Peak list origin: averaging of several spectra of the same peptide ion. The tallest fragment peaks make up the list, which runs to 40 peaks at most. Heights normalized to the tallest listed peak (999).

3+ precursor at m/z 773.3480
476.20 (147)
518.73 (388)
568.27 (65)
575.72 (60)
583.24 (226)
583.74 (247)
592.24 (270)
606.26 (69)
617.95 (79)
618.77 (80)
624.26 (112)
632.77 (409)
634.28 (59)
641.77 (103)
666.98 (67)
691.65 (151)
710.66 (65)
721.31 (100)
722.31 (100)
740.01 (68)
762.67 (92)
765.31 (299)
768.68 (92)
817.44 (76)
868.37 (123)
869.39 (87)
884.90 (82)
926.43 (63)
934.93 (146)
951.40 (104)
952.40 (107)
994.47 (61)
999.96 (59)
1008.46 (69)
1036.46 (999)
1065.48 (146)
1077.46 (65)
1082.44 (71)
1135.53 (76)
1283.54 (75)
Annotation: 476.20 -> b10++, 518.73 -> y9++, 568.27 -> y10++, 583.24 -> b12-H2O++, 583.74 -> b12-H2O++ 13C, 592.24 -> b12++, 632.77 -> b13-H2O++, 641.77 -> b13++, 721.31 -> y6, 765.31 -> b9, 868.37 -> y7, 951.40 -> b10, 952.40 -> b10 13C, 1036.46 -> y9, 1077.46 -> b21-H2O++, 1082.44 -> b11, 1135.53 -> y10
Proposed peptide: GHDAAGANAWMTVPAFGDWDTK - 90%
Modified residues: none | Formula: C103H144N28O32S | Calculated mass: 2317.0222 Da | Stretches of unproven order: G1-A9, P14-A15, G17-K22

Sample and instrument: Material from Zea mays was analysed. Fragmentation | CID.